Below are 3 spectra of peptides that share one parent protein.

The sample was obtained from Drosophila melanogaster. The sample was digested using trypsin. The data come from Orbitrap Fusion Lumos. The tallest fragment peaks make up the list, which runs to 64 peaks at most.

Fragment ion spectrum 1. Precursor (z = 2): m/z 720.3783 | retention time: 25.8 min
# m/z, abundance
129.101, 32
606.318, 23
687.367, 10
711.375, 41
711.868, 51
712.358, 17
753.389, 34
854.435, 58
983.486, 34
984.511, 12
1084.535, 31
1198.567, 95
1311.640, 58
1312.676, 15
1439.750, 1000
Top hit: KLNTETFGVSSTR [confident, 99%]
Peak assignments:
m/z 1439.750: prec
m/z 1198.567: y11
m/z 854.435: y8
m/z 1311.640: y12
m/z 711.868: prec-NH3(2+)
m/z 711.375: prec-H2O(2+)
m/z 753.389: y7
m/z 983.486: y9
m/z 1084.535: y10
m/z 606.318: y6
m/z 687.367: b6

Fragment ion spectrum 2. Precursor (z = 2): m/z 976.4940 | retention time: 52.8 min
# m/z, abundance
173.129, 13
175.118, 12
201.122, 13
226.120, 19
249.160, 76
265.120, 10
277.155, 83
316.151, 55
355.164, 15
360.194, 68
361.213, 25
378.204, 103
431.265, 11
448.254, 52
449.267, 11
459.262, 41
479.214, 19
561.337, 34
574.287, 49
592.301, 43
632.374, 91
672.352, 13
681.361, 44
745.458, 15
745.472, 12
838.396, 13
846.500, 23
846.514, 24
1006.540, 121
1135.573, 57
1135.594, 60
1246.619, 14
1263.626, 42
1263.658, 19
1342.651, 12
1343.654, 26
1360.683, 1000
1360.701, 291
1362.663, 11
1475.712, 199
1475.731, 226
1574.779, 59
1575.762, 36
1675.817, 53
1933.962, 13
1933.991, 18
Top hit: LYTVDPQEC(+57.02)TIALSSVR [confident, 99%]
Peak assignments:
m/z 1360.683: y12
m/z 1475.712: y13
m/z 1006.540: y9
m/z 378.204: b3
m/z 632.374: y6
m/z 277.155: b2
m/z 249.160: a2
m/z 360.194: b3-H2O
m/z 1574.779: y14
m/z 1135.573: y10
m/z 316.151: int. TVD
m/z 1675.817: y15
m/z 448.254: y4
m/z 574.287: b5-H2O
m/z 592.301: b5
m/z 1263.626: y11
m/z 459.262: b4-H2O
m/z 561.337: y5
m/z 1343.654: y12-NH3
m/z 361.213: y3
m/z 846.500: y8
m/z 479.214: int. YTVD
m/z 226.120: int. PQ
m/z 745.458: y7
m/z 1246.619: y11-NH3
m/z 201.122: int. TV
m/z 173.129: int. TV-CO
m/z 175.118: y1
m/z 265.120: int. YT

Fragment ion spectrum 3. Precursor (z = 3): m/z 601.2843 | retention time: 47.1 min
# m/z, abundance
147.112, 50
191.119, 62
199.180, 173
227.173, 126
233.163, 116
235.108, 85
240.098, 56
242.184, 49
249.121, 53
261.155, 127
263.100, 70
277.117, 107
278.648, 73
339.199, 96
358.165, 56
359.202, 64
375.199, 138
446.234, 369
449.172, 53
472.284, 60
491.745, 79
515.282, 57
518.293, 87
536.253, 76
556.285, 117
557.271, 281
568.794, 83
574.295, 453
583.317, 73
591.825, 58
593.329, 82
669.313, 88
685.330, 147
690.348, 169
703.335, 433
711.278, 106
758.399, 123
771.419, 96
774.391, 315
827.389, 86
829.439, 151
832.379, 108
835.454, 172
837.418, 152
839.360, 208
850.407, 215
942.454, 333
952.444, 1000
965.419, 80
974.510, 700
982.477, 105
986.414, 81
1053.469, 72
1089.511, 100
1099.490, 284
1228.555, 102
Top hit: IKFEGDFDFEQANNK [confident, 99%]
Peak assignments:
m/z 952.444: b8
m/z 574.295: y5
m/z 703.335: y6
m/z 446.234: y4
m/z 1099.490: b9
m/z 557.271: y5-NH3
m/z 850.407: y7
m/z 690.348: b6
m/z 837.418: b7
m/z 685.330: y6-H2O
m/z 375.199: y3
m/z 261.155: y2
m/z 832.379: y7-H2O
m/z 277.117: int. FE
m/z 1228.555: b10
m/z 518.293: b4
m/z 235.108: int. DF-CO
m/z 965.419: y8
m/z 263.100: int. DF
m/z 249.121: int. FE-CO
m/z 147.112: y1
m/z 242.184: b2

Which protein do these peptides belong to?
Trailer hitch, isoform H (tral, M9PF20).

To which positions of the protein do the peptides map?
LYTVDPQECTIALSSVR (26-42), IKFEGDFDFEQANNK (405-419), KLNTETFGVSSTR (527-539).

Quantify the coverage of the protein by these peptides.
The covered part amounts to 45 of 657 residues (7%).